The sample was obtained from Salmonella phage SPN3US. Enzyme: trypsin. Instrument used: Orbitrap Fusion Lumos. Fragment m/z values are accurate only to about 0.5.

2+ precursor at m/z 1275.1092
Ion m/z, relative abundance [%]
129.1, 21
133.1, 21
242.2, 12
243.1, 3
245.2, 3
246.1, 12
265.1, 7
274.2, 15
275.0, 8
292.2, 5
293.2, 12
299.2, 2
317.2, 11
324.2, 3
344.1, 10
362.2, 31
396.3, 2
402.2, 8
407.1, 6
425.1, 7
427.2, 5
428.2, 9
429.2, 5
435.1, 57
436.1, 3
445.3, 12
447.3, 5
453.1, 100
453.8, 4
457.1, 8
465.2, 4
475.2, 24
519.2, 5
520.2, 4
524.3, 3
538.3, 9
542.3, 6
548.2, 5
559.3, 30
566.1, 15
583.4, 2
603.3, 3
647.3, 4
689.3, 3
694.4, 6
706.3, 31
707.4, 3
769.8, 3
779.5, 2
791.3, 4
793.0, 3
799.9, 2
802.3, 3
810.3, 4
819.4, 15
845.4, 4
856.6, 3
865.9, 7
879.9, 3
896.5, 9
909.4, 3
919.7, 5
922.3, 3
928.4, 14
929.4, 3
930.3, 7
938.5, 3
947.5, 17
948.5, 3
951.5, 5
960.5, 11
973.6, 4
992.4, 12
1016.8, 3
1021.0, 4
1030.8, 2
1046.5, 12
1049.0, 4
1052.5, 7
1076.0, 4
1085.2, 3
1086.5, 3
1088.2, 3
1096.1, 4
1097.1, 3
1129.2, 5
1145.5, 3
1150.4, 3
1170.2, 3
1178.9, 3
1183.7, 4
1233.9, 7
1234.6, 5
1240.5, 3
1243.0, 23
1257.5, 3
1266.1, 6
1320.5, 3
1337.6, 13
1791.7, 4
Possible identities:
- EYC(+57.02)IKPM(+15.99)NC(+57.02)PGHVQIFNQGLK: 0.99
Molecular formula: C111H173N31O32S3 | Error: +0.5 ppm | Matched intensity: 57% | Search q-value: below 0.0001 | Precursor neutral mass: 2548.204 Da | Residues whose order the peaks leave open: E1-Y2, P10-G11, G19-K21
Identified fragments:
317.2 y3
445.3 y4
559.3 y5
706.3 y6
819.4 y7
947.5 y8
1046.5 y9
1183.7 y10
1337.6 y12
879.9 y15 2+
928.4 y16 2+
992.4 y17 2+
1049.0 y18 2+
1129.2 y19 2+
293.2 b2
453.1 b3
566.1 b4
694.4 b5
791.3 b6
938.5 b7
1052.5 b8
129.1 y1-H2O
242.2 y2-H2O
299.2 y3-H2O
427.2 y4-H2O
428.2 y4-NH3
542.3 y5-NH3
689.3 y6-NH3
435.1 b3-H2O
548.2 b4-H2O
265.1 a2
425.1 a3
538.3 a4
1266.1 parent-H2O 2+
707.4 y6 13C
948.5 y8 13C